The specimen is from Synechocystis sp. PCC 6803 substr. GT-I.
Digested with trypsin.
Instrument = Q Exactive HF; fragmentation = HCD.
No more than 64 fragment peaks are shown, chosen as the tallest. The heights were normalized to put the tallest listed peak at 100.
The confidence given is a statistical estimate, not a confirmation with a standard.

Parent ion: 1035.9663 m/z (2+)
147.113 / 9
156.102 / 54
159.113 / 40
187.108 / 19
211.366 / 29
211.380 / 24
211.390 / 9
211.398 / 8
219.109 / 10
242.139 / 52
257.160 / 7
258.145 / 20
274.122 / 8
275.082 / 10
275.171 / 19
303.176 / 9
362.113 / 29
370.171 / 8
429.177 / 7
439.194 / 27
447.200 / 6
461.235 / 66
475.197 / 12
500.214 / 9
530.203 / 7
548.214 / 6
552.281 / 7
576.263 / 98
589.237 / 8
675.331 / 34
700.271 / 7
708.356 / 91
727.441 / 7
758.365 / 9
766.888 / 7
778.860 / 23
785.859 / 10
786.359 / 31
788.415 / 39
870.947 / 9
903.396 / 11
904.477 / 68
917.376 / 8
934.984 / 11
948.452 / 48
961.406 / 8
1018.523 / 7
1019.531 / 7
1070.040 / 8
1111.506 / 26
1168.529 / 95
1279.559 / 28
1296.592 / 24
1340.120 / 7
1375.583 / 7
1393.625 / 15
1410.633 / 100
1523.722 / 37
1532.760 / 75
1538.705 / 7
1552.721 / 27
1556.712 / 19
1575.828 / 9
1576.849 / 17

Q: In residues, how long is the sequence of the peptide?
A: 19 residues in total.

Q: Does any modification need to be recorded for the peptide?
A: Yes. Modification(s): carbamidomethylation on C6 and carbamidomethylation on C12.

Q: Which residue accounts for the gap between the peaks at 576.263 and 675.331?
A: Here the gap is 99.068, a match for valine (V) with its residue mass of 99.068.

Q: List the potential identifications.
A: SVSGGC[Carbamidomethyl]INQGYC[Carbamidomethyl]LVDGEQK (0.99)

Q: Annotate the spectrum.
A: 147.113: y1; 159.113: a2; 187.108: b2; 257.160: y2-H2O; 258.145: y2-NH3; 274.122: int(C[Carbamidomethyl]I); 275.082: int(GGC[Carbamidomethyl]); 275.171: y2; 362.113: int(SGGC[Carbamidomethyl]); 370.171: b5-H2O; 461.235: y4; 530.203: b6-H2O; 548.214: b6; 576.263: y5; 675.331: y6; 788.415: y7; 903.396: b9; 948.452: y8; 1111.506: y9; 1168.529: y10; 1279.559: y11-NH3; 1296.592: y11; 1410.633: y12; 1523.722: y13